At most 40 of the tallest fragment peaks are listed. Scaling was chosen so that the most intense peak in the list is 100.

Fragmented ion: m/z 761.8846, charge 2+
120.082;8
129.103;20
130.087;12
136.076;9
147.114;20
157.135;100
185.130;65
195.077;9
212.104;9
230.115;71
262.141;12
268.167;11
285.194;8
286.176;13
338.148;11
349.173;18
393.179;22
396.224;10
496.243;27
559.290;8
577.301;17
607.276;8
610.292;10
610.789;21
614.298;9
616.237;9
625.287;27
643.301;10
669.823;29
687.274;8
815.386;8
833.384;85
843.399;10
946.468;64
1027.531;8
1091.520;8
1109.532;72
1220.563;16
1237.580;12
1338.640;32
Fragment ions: 147.114 = y1 +K, 262.141 = y2 +D, 349.173 = y3 +S, 496.243 = y4 +F, 625.287 = y5 +E, 833.384 = y7 +AH, 946.468 = y8 +I, 1109.532 = y9 +Y, 1338.640 = y11 +TQ, 669.823 = y11^2, 185.130 = b2 +AI, 286.176 = b3 +T, 577.301 = b5 +QY, 1027.531 = b9, 129.103 = y1-H2O, 130.087 = y1-NH3, 607.276 = y5-H2O, 1091.520 = y9-H2O, 1220.563 = y10-NH3, 610.292 = y10-H2O^2, 610.789 = y10-NH3^2, 268.167 = b3-H2O, 396.224 = b4-H2O, 559.290 = b5-H2O, 157.135 = a2, 212.104 = internal-TQ-H2O, 230.115 = internal-TQ, 338.148 = internal-AHE, 393.179 = internal-TQY, 120.082 = imm(F), 136.076 = imm(Y)
What it could be: {"AITQYIAHEFSDK": "99%"}
Calculated monoisotopic mass: 1521.7464 Da; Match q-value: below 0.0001; Neutral mass: 1521.755 Da; Residues the ladder does not order: A1-I2, A7-H8

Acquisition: Species sampled: Arabidopsis thaliana. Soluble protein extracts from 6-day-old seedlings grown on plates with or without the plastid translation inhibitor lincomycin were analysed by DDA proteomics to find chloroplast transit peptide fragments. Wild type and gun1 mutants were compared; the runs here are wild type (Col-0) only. Recorded for this sample: strain: Col-0; genotype: wild type; material: seedlings (cotyledons); treatment: lincomycin; time: 6 days after sowing; extract: soluble protein fraction. Proteolysis was carried out with trypsin. For these measurements the instrument was Q Exactive.